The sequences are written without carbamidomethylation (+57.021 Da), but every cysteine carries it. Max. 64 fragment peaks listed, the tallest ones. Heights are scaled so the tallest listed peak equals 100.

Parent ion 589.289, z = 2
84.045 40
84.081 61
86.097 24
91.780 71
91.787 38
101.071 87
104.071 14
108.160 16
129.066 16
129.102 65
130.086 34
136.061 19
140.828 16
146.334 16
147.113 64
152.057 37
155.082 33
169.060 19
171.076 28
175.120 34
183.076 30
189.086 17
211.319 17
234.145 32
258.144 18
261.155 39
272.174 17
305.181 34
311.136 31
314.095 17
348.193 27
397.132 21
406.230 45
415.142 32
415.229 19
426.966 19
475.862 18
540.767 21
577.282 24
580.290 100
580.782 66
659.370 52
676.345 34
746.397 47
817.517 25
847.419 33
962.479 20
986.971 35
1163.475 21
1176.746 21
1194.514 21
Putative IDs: {"QSDTSGPVTASK": "almost certain"}
Modified residues: none; Cleavages seen: 7 of 11; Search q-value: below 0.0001; Residues whose order the peaks leave open: Q1-S2, D3-T4, G6-V8
Fragment annotation: 147.113 = y1, 234.145 = y2, 305.181 = y3, 406.230 = y4, 659.370 = y7, 746.397 = y8, 962.479 = y10, 129.102 = y1-H2O, 130.086 = y1-NH3, 415.229 = y9-H2O²⁺, 314.095 = b3-NH3, 415.142 = b4-NH3, 101.071 = a1, 84.045 = imm Q-NH3, 84.081 = imm K-NH3

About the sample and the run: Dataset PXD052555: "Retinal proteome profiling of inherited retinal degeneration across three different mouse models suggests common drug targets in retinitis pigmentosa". Sample source (organism): Mus musculus. Sample conditions: material: retina; genotype: wild type; health: healthy; time: postnatal day 38; setting: dark rearing to postnatal day 28, then cyclic light rearing for 9 days; sex: male. Peptides were produced with trypsin as the protease. Which instrument and fragmentation? Q Exactive and HCD.